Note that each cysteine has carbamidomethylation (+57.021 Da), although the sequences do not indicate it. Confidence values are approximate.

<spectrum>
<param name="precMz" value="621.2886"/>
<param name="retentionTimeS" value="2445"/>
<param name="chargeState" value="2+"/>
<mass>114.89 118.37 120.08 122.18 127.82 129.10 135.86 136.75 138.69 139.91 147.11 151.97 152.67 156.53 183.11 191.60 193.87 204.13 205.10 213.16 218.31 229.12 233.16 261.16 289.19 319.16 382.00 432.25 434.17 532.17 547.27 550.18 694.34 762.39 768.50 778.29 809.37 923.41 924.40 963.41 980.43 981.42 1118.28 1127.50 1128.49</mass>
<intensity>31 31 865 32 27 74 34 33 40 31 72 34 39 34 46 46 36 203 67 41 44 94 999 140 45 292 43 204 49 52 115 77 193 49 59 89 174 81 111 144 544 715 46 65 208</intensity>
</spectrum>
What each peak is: y1+ +K 147.11, y2+ +G 204.13, y3+ +D 319.16, y4+ +L 432.25, y5+ +D 547.27, y6+ +F 694.34, y7+ +D 809.37, y8+ +N[Deamidated] 924.40, y9+ +G 981.42, y10+ +F 1128.49, b2+ +LF 261.16, b8+ 923.41, y1-H2O+ 129.10, y9-H2O+ 963.41, a2+ 233.16, internal FG 205.10, internal DL 229.12, Imm-F 120.08
Assignment: LFGN[Deamidated]DFDLDGK [confident]
Modified residues: deamidation on N4
Theoretical neutral mass: 1240.5612 Da
Cleavages seen: 10 of 10
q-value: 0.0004
Precursor neutral mass: 1240.563 Da
Residues whose order the peaks leave open: none

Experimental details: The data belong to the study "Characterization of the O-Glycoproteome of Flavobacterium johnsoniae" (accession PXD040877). This sample is of Flavobacterium johnsoniae UW101 origin. Sample details: strain: UW101; extract: SDS-PAGE gel bands, trypsin digest. Digestion protease: trypsin. The instrument used was Orbitrap Fusion Lumos.